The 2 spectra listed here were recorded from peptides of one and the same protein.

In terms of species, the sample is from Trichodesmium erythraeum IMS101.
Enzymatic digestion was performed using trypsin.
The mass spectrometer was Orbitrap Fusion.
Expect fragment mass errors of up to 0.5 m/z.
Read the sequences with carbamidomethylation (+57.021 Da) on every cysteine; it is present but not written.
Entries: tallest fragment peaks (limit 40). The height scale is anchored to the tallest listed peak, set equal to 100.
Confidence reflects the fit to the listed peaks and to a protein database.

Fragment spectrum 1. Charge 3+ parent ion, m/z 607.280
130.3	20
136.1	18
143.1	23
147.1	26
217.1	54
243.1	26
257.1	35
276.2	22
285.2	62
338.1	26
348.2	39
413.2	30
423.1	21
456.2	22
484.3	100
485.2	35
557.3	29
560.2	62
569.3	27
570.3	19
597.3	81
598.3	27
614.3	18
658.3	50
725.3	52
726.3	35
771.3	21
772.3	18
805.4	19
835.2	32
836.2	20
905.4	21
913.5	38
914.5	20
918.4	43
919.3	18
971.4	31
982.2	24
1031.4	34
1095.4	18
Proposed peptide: HFAGALQIM(ox)CDHFEK (high)
Peaks accounted for: 143.1 (b2(2+)) | 147.1 (y1) | 243.1 (b5(2+)) | 257.1 (a2) | 276.2 (y2) | 285.2 (b2) | 338.1 (b3-H2O or y5(2+)) | 413.2 (b4) | 423.1 (y3) | 456.2 (a5) | 484.3 (b5) | 485.2 (b5 M+1) | 560.2 (y4) | 569.3 (a6) | 597.3 (b6) | 598.3 (b6 M+1) | 725.3 (b7) | 835.2 (y6) | 836.2 (y6 M+1) | 982.2 (y7) | 1095.4 (y8)

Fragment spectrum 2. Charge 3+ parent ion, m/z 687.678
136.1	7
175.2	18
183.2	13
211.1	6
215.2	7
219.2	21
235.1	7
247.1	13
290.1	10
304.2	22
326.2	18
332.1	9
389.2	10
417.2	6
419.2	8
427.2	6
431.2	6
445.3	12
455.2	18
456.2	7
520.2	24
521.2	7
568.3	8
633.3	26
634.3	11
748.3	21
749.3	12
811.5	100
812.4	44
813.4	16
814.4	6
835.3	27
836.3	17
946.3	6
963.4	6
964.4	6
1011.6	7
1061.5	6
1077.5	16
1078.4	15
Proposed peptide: FVGLPIDEINQSDLTEDR (high)
Peaks accounted for: 175.2 (y1) | 219.2 (a2) | 247.1 (b2) | 290.1 (y2) | 304.2 (b3) | 389.2 (a4) | 417.2 (b4) | 419.2 (y3) | 520.2 (y4) | 521.2 (y4 M+1) | 633.3 (y5) | 634.3 (y5 M+1) | 748.3 (y6) | 749.3 (y6 M+1) | 835.3 (y7) | 836.3 (y7 M+1) | 946.3 (y8-NH3) | 963.4 (y8) | 1077.5 (y9)

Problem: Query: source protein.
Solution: Flavodoxin (Tery_2559, Q111R5).

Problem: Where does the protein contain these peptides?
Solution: HFAGALQIMCDHFEK (101-115), FVGLPIDEINQSDLTEDR (142-159).

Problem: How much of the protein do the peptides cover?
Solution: 18% (33 of 182 residues).